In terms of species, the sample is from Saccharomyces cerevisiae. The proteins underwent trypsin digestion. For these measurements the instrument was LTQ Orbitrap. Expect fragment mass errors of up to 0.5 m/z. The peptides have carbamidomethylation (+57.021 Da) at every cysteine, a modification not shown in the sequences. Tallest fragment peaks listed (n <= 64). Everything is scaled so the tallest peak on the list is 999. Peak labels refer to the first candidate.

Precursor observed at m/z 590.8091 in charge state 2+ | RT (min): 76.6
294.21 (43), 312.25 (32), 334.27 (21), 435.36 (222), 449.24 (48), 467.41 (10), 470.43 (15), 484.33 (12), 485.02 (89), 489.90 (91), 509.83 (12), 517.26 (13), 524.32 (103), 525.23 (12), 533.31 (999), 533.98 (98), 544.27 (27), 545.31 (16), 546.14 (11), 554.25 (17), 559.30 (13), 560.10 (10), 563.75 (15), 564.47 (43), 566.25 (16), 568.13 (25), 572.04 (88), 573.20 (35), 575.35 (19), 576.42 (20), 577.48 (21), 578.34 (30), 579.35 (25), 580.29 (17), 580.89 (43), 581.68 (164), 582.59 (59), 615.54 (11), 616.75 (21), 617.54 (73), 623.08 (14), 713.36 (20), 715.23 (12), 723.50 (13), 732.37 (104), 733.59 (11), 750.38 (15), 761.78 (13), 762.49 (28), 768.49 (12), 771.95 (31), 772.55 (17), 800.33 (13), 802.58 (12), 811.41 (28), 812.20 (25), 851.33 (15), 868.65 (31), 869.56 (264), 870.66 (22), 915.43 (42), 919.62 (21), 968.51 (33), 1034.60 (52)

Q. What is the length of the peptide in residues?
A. A total of 10 residues.

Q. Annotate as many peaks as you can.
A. y5 at 617.54; y6 at 732.37; y7 at 869.56; y7^2+ at 435.36; y8 at 968.51; y8^2+ at 485.02; y9^2+ at 533.31; b3 at 312.25; b4 at 449.24; b5 at 564.47; b8 at 915.43; y9-H2O^2+ at 524.32; b3-H2O at 294.21; p-H2O^2+ at 581.68; y7 13C at 870.66

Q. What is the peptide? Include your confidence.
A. DPVHDFGFLK[+6.0201]
Est. probability: 0.99